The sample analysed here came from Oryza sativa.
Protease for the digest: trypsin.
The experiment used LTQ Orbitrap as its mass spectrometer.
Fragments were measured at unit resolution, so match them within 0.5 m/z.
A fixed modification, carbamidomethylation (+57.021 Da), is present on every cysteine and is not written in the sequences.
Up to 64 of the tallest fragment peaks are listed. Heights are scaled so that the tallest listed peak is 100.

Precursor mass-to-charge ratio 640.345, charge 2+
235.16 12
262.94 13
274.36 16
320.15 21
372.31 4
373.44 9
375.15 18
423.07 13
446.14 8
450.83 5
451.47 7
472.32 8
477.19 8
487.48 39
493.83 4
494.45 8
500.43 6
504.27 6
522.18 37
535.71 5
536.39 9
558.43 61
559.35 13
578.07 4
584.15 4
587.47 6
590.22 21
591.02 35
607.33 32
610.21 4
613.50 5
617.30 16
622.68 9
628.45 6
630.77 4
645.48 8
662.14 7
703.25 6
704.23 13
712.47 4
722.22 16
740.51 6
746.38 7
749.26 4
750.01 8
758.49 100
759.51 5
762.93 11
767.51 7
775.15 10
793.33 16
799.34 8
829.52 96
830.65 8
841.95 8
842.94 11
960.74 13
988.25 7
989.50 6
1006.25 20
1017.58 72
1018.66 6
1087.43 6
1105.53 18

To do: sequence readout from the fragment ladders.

For precursor m/z 640.345 and charge 2+: neutral mass 1278.675 Da.

y series (read from the C-terminus; start 19.018, water plus a proton):
y2 274.36: +255.34 = a mass that would fit R + V
y3 373.44: +99.08 = V
y4 487.48: +114.04 = N
y5 558.43: +70.95 = A
y6 645.48: +87.05 = S
y7 758.49: +113.01 = L/I
y8 829.52: +71.03 = A
y9 960.74: +131.22 = M
y10 1017.58: +56.84 = G
From the final y ion to the whole peptide (MH+): 262.10 = a mass that would fit D + F, or D + M(+15.99), or M + M, or V + Y

Series: b; read from: N-terminus; start: a proton (1.007):
b2 262.94: +261.93 = a mass that would fit D + F, or D + M(+15.99), or M + M, or V + Y
b3 320.15: +57.21 = G
b5 522.18: +202.03 = a mass that would fit A + M, or D + S, or T + T
b7 722.22: +200.04 = a mass that would fit A + E, or L/I + S, or T + V
b8 793.33: +71.11 = A
b ion 1105.53: +312.20 = maybe R + R
MH+ - H2O - last b ion: 156.14 = R

Joining the ladders at b 1105.53 and y 274.36: 99.20 = V

Putting the steps together: [261.93]GMALSANVVR. This is not a full sequence. L stands for leucine or isoleucine, which have the same mass.

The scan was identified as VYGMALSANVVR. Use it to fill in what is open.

VY weighs 262.132, for the gap of 261.93.
Total: 1278.675 Da calculated, 1278.675 Da from the precursor.

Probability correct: 99%
Peaks accounted for: y(2) +VR (274.36), y(3) +V (373.44), y(4) +N (487.48), y(5) +A (558.43), y(6) +S (645.48), y(7) +L (758.49), y(8) +A (829.52), y(9) +M (960.74), y(10) +G (1017.58), y(11)(2+) +Y (591.02), b(2) +VY (262.94), b(3) +G (320.15), b(5) +MA (522.18), b(7) +LS (722.22), b(8) +A (793.33), b(11) +NVV (1105.53), y(6)-NH3 (628.45), y(7)-H2O (740.51), b(5)-H2O (504.27), b(6)-H2O (617.30), b(7)-H2O (704.23), b(10)-NH3 (989.50), b(11)-H2O (1087.43), a(2) (235.16), a(4) (423.07), a(5) (494.45), y(5) isotope (559.35), y(7) isotope (759.51), y(8) isotope (830.65), y(10) isotope (1018.66)